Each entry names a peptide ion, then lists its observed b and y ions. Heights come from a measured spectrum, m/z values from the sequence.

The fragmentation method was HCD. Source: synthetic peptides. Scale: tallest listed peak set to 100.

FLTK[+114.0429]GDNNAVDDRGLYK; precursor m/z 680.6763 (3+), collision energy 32
147.113 : 26 <y1>
261.160 : 50 <b2>
310.176 : 25 <y2>
318.695 : 10 <y5 2+>
362.207 : 7 <b3>
376.208 : 15 <y6 2+>
480.282 : 6 <y4>
483.256 : 7 <y8 2+>
518.775 : 10 <y9 2+>
575.796 : 6 <y10 2+>
604.345 : 5 <b4>
632.818 : 15 <y11 2+>
636.383 : 16 <y5>
690.331 : 5 <y12 2+>
718.842 : 89 <y13 2+>
751.410 : 40 <y6>
809.384 : 5 <b14 2+>
839.911 : 50 <y14 2+>
866.437 : 72 <y7>
890.437 : 100 <b7>
946.977 : 12 <y16 2+>
947.458 : 18 <b16 2+>
965.505 : 53 <y8>
1004.480 : 4 <b8>
1036.542 : 25 <y9>
1150.585 : 10 <y10>
1264.628 : 13 <y11>
1436.676 : 23 <y13>

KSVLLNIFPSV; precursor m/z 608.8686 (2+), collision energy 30
118.086 : 3 <y1>
205.118 : 8 <y2>
302.171 : 100 <y3>
384.753 : 2 <b7 2+>
428.287 : 3 <b4>
449.239 : 11 <y4>
541.371 : 7 <b5>
655.414 : 11 <b6>
768.498 : 26 <b7>
915.566 : 54 <b8>
1099.651 : 2 <b10>

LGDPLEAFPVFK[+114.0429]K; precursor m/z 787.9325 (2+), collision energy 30
147.113 : 7 <y1>
171.113 : 3 <b2>
286.140 : 15 <b3>
383.193 : 10 <b4>
389.251 : 15 <y2>
496.277 : 11 <b5>
536.319 : 21 <y3>
596.840 : 1 <y9 2+>
625.319 : 20 <b6>
635.388 : 4 <y4>
645.366 : 67 <y10 2+>
696.356 : 17 <b7>
702.880 : 7 <y11 2+>
732.440 : 100 <y5>
843.425 : 17 <b8>
879.509 : 50 <y6>
950.546 : 51 <y7>
1039.546 : 1 <b10>
1079.588 : 42 <y8>
1192.672 : 12 <y9>
1289.725 : 11 <y10>
1428.752 : 2 <b12>
1461.774 : 2 <y12>

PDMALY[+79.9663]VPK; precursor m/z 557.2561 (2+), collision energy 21
147.113 : 6 <y1>
213.087 : 100 <b2>
244.166 : 61 <y2>
343.234 : 15 <y3>
344.127 : 63 <b3>
415.165 : 47 <b4>
451.216 : 9 <y7 2+>
528.249 : 32 <b5>
586.264 : 63 <y4>
699.348 : 82 <y5>
770.385 : 92 <y6>
870.347 : 49 <b7>
901.425 : 99 <y7>
1016.452 : 60 <y8>

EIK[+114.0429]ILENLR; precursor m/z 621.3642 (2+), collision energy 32
175.119 : 8 <y1>
288.203 : 5 <y2>
356.224 : 8 <b5 2+>
402.246 : 16 <y3>
485.272 : 14 <b3>
500.301 : 23 <y7 2+>
531.289 : 35 <y4>
556.843 : 2 <y8 2+>
598.356 : 2 <b4>
644.373 : 100 <y5>
757.457 : 90 <y6>
999.595 : 32 <y7>